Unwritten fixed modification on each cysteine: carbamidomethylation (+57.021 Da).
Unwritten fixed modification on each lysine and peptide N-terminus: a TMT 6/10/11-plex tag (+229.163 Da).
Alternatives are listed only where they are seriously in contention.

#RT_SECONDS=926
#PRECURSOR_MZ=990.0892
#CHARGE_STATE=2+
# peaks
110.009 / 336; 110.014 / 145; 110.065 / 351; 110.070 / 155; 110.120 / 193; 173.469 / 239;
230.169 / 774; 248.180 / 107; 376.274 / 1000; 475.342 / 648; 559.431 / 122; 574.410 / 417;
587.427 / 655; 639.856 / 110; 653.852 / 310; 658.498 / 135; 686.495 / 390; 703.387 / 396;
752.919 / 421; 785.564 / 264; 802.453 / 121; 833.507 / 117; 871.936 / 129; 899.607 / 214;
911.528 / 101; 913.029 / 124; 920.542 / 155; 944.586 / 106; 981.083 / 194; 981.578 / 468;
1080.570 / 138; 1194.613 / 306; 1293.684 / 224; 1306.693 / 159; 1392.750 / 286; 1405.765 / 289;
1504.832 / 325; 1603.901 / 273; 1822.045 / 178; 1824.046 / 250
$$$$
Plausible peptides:
- KVVNCSCVVVK | almost certain
PTMs: only the fixed ones
Formula: C78[13C]12H158N19[15N]3O22S2
Theoretical neutral mass: 1978.1676 Da
Precursor mass error: -1.9 ppm
Share of listed intensity explained: 78%
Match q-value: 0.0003
Protein match: 40S ribosomal protein S12 (CTHT_0070080, G0SHH9)
Position in protein: 114-124
Protein's organism: Chaetomium thermophilum
Measured neutral mass: 1978.164 Da
Annotated peaks: 230.17 is cleaved tag, 376.27 is y1, 475.34 is y2, 559.43 is a1, 574.41 is y3, 587.43 is b1, 653.85 is b7^2, 658.50 is a2, 686.50 is b2, 703.39 is b8^2, 752.92 is b9^2, 785.56 is b3, 802.45 is b10^2, 833.51 is y5, 899.61 is b4, 920.54 is y6, 981.08 is p-H2O^2, 981.58 is p-NH3^2, 1080.57 is y7, 1194.61 is y8, 1293.68 is y9, 1306.69 is b7, 1392.75 is y10, 1405.77 is b8, 1504.83 is b9, 1603.90 is b10

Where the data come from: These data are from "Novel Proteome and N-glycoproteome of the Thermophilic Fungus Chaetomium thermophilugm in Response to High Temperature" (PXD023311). Source organism: Thermochaetoides thermophila. Sample conditions: strain: CGMCC 3.17990; material: mycelium; medium: CCM medium; time: 3 days growth; temperature: 30, 50 and 55 °C mixed in one TMT set; fraction: 11. Peptides were generated by digestion with trypsin. Measured on Q Exactive Plus (HCD).